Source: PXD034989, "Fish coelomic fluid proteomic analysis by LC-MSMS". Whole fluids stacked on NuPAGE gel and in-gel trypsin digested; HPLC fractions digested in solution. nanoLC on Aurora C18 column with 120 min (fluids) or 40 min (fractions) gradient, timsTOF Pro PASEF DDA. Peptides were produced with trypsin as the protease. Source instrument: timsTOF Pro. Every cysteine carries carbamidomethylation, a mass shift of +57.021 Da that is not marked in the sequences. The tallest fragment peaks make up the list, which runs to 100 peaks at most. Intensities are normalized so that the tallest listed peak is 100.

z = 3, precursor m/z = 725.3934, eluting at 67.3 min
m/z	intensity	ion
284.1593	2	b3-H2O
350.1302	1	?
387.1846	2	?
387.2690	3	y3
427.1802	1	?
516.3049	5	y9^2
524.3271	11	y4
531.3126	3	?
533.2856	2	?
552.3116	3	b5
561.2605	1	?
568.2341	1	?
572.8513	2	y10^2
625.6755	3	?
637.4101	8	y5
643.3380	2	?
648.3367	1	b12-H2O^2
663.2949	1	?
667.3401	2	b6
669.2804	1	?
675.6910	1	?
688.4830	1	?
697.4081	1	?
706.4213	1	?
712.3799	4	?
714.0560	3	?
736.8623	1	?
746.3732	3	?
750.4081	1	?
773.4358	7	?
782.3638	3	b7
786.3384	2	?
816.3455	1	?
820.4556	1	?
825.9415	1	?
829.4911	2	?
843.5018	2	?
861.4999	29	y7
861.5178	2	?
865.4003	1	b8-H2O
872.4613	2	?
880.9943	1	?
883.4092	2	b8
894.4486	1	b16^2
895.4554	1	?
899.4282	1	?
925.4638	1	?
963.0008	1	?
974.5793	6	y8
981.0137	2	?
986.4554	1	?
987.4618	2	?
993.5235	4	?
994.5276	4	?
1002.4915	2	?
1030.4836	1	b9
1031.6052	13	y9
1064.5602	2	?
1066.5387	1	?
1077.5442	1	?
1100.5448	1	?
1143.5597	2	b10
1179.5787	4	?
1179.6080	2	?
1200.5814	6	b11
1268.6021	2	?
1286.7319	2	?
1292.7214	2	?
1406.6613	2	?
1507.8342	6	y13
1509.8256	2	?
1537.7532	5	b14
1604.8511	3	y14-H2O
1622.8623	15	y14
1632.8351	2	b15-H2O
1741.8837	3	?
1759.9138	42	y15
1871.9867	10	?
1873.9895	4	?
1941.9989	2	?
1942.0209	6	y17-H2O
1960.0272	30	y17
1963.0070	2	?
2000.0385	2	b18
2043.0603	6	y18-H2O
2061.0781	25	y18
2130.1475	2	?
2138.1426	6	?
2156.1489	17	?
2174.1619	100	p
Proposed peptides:
1. LTSLHDDTFLGLHSLHVLR [99%]
Precursor mass error: -2.8 ppm
Intensity explained: 70%
Bond coverage: 15 of 18
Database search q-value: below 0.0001
Source protein: Insulin like growth factor binding protein acid labile subunit (igfals, A0A8C9WZS8)
Order not shown by the fragments: S3-L4, H13-S14, V17-L18
Probable co-eluting peptide: GTIDAGYEIAEIAK (2+), giving b4 = 387.1846, y5 = 531.3126, y7 = 773.4358, y9 = 993.5235, y10 = 1064.5602, y11 = 1179.5787